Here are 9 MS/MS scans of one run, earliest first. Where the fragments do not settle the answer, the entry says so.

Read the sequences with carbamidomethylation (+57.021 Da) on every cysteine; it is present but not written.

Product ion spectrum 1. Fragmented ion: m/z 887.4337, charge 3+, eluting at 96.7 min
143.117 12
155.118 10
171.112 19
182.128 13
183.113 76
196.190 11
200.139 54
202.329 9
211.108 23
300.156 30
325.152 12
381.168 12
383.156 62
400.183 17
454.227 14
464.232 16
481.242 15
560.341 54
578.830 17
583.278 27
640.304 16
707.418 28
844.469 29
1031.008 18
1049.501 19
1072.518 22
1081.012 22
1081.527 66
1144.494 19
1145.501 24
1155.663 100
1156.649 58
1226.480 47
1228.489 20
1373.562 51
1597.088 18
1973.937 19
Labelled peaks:
- 560.341: y6
- 707.418: y7 +F
- 844.469: y8 +H
- 1155.663: y11 +PTL
- 1081.012: y20++
- 400.183: b4
- 1072.518: y20-NH3++
- 211.108: b2-NH3
- 325.152: b3-H2O
- 383.156: b4-NH3
- 481.242: b5-H2O
- 583.278: b6-NH3
- 640.304: b7-NH3
- 200.139: a2
- 143.117: int. GL-CO
- 171.112: int. GL
Rank 1: QVDGVTGTM[Oxidation]NQQNDPTLHFGLGSVK isolated at M+1 (prob. 75%) / QVDGVTGTM[Oxidation]N[Deamidated]QQNDPTLHFGLGSVK (prob. 5%)

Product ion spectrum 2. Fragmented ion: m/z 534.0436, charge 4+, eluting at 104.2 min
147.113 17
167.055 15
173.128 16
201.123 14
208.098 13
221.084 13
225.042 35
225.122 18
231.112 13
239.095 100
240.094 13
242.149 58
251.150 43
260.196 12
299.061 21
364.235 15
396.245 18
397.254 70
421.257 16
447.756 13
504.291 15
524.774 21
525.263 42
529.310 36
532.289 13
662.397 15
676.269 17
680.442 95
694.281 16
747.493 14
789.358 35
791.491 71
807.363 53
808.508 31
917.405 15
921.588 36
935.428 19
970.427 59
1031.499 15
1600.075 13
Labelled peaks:
- 147.113: y1 +K
- 260.196: y2 +L
- 397.254: y3 +H
- 680.442: y6 +GLI
- 808.508: y7 +Q
- 921.588: y8 +L
- 242.149: b2 +LQ
- 935.428: b8
- 396.245: y7-NH3++
- 225.122: b2-NH3
- 917.405: b8-H2O
- 173.128: int. SL-CO
- 201.123: int. SL
- 251.150: int. IH
- 364.235: int. LIH
- 421.257: int. GLIH
- 694.281: int. PHNEES
Rank 1: LQPHNEESLYLQGLIHLK isolated at M+1 (prob. 90%)
Calculated mass: 2131.1426 Da; From protein: Uncharacterized protein (Bd3599, Q6MHF0)

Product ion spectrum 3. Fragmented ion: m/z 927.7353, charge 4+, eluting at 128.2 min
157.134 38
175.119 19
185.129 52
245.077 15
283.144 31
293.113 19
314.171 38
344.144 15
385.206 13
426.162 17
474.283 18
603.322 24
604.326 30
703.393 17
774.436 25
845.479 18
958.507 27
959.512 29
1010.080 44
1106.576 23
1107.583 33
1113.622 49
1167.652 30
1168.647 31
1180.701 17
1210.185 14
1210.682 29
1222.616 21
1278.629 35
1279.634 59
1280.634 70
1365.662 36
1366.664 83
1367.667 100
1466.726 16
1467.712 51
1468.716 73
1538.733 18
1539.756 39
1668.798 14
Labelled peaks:
- 1180.701: y11
- 1010.080: y19++
- 1210.185: y23++
- 426.162: b3 +YFD
- 1539.756: b27++
- 283.144: a2
- 1210.682: y23++ M+1
Rank 1: YFDEVYEIDLSALEPHLVGPHTPDLARPISALK isolated at M+2 (prob. 60%)

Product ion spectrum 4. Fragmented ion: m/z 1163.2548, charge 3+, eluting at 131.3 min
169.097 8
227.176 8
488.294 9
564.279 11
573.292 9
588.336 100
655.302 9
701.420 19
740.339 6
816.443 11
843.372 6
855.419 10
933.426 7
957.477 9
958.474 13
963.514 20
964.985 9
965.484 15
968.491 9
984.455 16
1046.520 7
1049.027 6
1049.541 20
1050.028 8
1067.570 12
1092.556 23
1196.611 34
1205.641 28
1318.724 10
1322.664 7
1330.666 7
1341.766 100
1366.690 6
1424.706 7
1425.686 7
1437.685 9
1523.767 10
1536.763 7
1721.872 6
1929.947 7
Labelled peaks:
- 588.336: y6
- 701.420: y7 +I
- 816.443: y8 +D
- 963.514: y9 +F
- 1092.556: y10 +E
- 1205.641: y11 +I
- 1318.724: y12 +I
- 1366.690: y25++
- 1067.570: b9
- 1196.611: b10 +E
- 1424.706: b12 +PM
- 1523.767: b13 +V
- 1437.685: y26-H2O++
- 227.176: int. II
- 655.302: int. PFHCI
Rank 1: LVPFHCITVEPMVNQGTDEIIEFDIPGSSIK isolated at M+2 (prob. 90%)
Calculated mass: 3484.7258 Da; From protein: Methionine aminopeptidase (map, Q6MNC1)

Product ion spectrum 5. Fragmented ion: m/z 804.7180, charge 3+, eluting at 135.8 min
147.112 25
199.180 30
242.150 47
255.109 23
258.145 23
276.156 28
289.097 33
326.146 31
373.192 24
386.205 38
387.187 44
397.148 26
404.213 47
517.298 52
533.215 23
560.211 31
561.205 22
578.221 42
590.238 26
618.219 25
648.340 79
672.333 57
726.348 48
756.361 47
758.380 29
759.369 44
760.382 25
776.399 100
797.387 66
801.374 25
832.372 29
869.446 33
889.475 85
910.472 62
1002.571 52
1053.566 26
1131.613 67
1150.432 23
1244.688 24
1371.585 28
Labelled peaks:
- 147.112: y1 +K
- 276.156: y2 +E
- 404.213: y3 +Q
- 517.298: y4 +L
- 648.340: y5 +M
- 776.399: y6 +Q
- 889.475: y7 +I
- 1002.571: y8 +L
- 1131.613: y9 +E
- 1244.688: y10 +L
- 578.221: b5
- 258.145: y2-H2O
- 386.205: y3-H2O
- 387.187: y3-NH3
- 758.380: y6-H2O
- 759.369: y6-NH3
- 397.148: b4-H2O
- 560.211: b5-H2O
- 561.205: b5-NH3
- 618.219: b6-NH3
- 1150.432: b10-NH3
- 242.150: int. QL
- 289.097: int. CQ
- 373.192: int. IQM
- 533.215: int. PFCQ
Rank 1: EGNNYGPFCQLELIQMLQEK isolated at M+1 (prob. 99%)
Calculated mass: 2410.1297 Da; From protein: PilZ domain-containing protein (B9G79_03855, A0A1Z3N5S4)

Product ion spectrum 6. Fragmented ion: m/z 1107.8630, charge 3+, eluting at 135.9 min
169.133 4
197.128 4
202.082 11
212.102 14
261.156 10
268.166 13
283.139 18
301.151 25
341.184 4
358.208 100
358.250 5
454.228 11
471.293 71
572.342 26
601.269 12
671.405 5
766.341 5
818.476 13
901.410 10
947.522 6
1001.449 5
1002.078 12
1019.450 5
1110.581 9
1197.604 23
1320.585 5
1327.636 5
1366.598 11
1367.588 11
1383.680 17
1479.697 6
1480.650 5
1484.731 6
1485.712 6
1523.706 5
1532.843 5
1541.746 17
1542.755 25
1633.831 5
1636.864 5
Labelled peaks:
- 261.156: y2 +NK
- 358.208: y3 +P
- 471.293: y4 +L
- 572.342: y5 +T
- 671.405: y6 +V
- 818.476: y7 +F
- 947.522: y8 +E
- 1110.581: y9 +Y
- 1197.604: y10 +S
- 1383.680: y12 +GE
- 1484.731: y13 +T
- 1541.746: y14 +G
- 202.082: b2 +NS
- 301.151: b3 +V
- 901.410: b9
- 341.184: y3-NH3
- 283.139: b3-H2O
- 169.133: int. VP-CO
- 197.128: int. VP
- 212.102: int. PN
- 268.166: int. PVA
- 454.228: int. PVAAD
- 601.269: int. PVAADM[Oxidation]
- 1542.755: y14 M+1
Rank 1: NSVPVAADM[Oxidation]PSSFFAELGTGESYEFVTLPNK isolated at M+1 (prob. 99%)
Calculated mass: 3319.5595 Da; From protein: Uncharacterized protein (B9G79_07050, A0A1Z3N7B5)

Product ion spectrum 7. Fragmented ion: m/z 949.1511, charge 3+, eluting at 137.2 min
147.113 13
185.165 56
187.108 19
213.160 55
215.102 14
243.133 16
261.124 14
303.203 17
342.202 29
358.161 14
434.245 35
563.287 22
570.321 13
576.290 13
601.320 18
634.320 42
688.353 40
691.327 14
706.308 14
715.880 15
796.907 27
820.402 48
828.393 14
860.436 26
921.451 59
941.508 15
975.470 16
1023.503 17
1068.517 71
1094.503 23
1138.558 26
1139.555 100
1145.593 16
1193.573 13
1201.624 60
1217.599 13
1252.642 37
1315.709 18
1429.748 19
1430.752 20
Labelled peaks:
- 147.113: y1 +K
- 303.203: y3 +GV
- 434.245: y4 +M
- 563.287: y5 +E
- 634.320: y6 +A
- 820.402: y7 +W
- 921.451: y8 +T
- 1068.517: y9 +F
- 1139.555: y10 +A
- 1252.642: y11 +L
- 213.160: b2 +VL
- 342.202: b3 +E
- 1145.593: b10
- 1315.709: b12 +GL
- 1429.748: b13 +N
- 796.907: b14++ +Y
- 185.165: a2
- 243.133: int. LE
- 358.161: int. ELD
- 576.290: int. PNHVQ
- 1430.752: b13 M+1
Rank 1: VLELDPNHVQGLNYLAFTWAEMGVK isolated at M+1 (prob. 99%)
Calculated mass: 2843.4316 Da; From protein: Uncharacterized protein (B9G79_17195, A0A1Z3NCH7)

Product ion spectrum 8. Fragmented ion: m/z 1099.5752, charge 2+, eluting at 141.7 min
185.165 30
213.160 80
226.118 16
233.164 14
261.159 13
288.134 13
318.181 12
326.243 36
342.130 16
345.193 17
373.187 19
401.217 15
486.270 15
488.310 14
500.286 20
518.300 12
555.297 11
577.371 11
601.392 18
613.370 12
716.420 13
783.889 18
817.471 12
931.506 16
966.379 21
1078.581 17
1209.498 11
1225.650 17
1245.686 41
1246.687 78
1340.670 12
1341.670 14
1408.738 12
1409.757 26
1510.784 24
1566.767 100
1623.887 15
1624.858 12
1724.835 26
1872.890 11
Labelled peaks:
- 488.310: y4
- 601.392: y5 +I
- 716.420: y6 +D
- 817.471: y7 +T
- 931.506: y8 +N
- 1078.581: y9 +F
- 1225.650: y10 +F
- 1340.670: y11 +D
- 1566.767: y13 +PE
- 783.889: y13++
- 1724.835: y15 +GT
- 213.160: b2 +VL
- 326.243: b3 +L
- 613.370: b6-H2O
- 185.165: a2
- 233.164: int. LF-CO
- 261.159: int. LF
- 318.181: int. LFG
- 342.130: int. PED
- 1341.670: y11 M+1
Rank 1: VLLFGTPEDFFNTDIELVK isolated at M+1 (prob. 99%)
Calculated mass: 2196.1354 Da

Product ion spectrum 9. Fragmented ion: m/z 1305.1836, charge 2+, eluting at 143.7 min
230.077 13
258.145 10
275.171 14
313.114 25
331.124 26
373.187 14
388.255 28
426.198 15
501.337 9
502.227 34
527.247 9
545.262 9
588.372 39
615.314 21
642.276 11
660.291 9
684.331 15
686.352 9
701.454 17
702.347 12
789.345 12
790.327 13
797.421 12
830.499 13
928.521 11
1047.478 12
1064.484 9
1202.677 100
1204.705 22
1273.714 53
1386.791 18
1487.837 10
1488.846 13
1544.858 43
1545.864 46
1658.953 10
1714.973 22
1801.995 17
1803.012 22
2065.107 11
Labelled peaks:
- 275.171: y2 +QK
- 388.255: y3 +I
- 501.337: y4 +I
- 588.372: y5 +S
- 701.454: y6 +I
- 830.499: y7 +E
- 1202.677: y10 +PFQ
- 1273.714: y11 +A
- 1386.791: y12 +L
- 1487.837: y13 +T
- 1544.858: y14 +G
- 1714.973: y16 +GL
- 1801.995: y17 +S
- 230.077: b2 +DN
- 331.124: b3 +T
- 545.262: b5 +LT
- 660.291: b6 +D
- 1064.484: b10
- 258.145: y2-NH3
- 313.114: b3-H2O
- 426.198: b4-H2O
- 527.247: b5-H2O
- 642.276: b6-H2O
- 789.345: b7-H2O
- 790.327: b7-NH3
- 1047.478: b10-NH3
- 373.187: int. PFQ
- 502.227: int. PFQE
- 615.314: int. PFQEI
- 702.347: int. PFQEIS
- 1488.846: y13 M+1
- 1545.864: y14 M+1
- 1803.012: y17 M+1
Rank 1: DNTLTDFSGLGTLAPFQEISIIQK isolated at M+1 (prob. 99%)
Calculated mass: 2607.3432 Da; From protein: Outer membrane beta-barrel domain-containing protein (B9G79_14355, A0A1Z3NAZ9)

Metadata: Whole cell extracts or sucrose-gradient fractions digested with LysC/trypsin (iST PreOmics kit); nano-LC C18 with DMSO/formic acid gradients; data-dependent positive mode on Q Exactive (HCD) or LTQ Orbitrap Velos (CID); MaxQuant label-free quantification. The sample: organism: Bdellovibrio bacteriovorus; material: cells; extract: whole cell extract; method: Q Exactive, HCD, 120 min gradient. The protein sample was treated with trypsin for digestion. Fragmentation by HCD.